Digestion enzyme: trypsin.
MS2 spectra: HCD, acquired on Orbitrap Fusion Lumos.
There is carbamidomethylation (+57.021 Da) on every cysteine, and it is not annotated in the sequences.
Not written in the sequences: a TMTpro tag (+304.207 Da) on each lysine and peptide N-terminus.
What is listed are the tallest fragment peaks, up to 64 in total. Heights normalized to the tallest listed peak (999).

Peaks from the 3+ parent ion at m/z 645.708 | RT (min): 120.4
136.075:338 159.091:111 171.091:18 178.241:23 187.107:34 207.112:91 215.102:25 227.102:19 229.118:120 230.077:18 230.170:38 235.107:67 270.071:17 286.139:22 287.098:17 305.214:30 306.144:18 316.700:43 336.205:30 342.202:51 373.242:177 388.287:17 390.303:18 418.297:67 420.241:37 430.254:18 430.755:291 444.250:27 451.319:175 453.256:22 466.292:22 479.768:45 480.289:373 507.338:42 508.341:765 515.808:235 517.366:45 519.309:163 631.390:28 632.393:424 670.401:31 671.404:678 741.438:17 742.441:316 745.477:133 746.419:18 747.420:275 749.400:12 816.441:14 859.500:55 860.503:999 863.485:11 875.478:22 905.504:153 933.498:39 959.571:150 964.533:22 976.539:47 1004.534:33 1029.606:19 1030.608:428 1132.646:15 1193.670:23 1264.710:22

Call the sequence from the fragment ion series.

For the precursor at m/z 645.708 in charge state 3+, the neutral mass is 1934.102 Da.

y ladder, starting at 19.018 for water plus a proton, read from the C-terminus:
y1 451.319: +432.301 = K(+304.21)
y2 508.341: +57.022 = G
y3 671.404: +163.063 = Y
y4 742.441: +71.037 = A
y5 905.504: +163.063 = Y
y6 976.539: +71.035 = A
End of the y ladder to MH+: 958.57 = unidentified residues

Series: b; read from: N-terminus; start: a proton (1.007):
b1 420.241: +419.234 = D with the terminal +304.21
b2 519.309: +99.068 = V
b3 632.393: +113.084 = L/I
b4 745.477: +113.084 = L/I
b5 860.503: +115.026 = D
b6 959.571: +99.068 = V
b7 1030.608: +71.037 = A
b8 1193.670: +163.062 = Y
b9 1264.710: +71.040 = A
Gap between the last b ion and the whole peptide (MH+, less water): 652.39 = unidentified residues

The matching peptide is DVLLDVAYAYGK; 1934.101 Da is its calculated mass. The mass differences alone cannot distinguish L from I.

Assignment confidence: very high
Ions assigned:
136.075  imm Y
187.107  internal DV-CO
207.112  internal AY-CO
215.102  internal DV
229.118  internal LD
235.107  internal AY
286.139  internal DVA
305.214  tag ion
306.144  internal AYA
336.205  y3^2+
342.202  internal LLD
420.241  b1
451.319  y1
453.256  y5^2+
508.341  y2
519.309  b2
632.393  b3
671.404  y3
742.441  y4
745.477  b4
860.503  b5
905.504  y5
959.571  b6
976.539  y6
1030.608  b7
1193.670  b8
1264.710  b9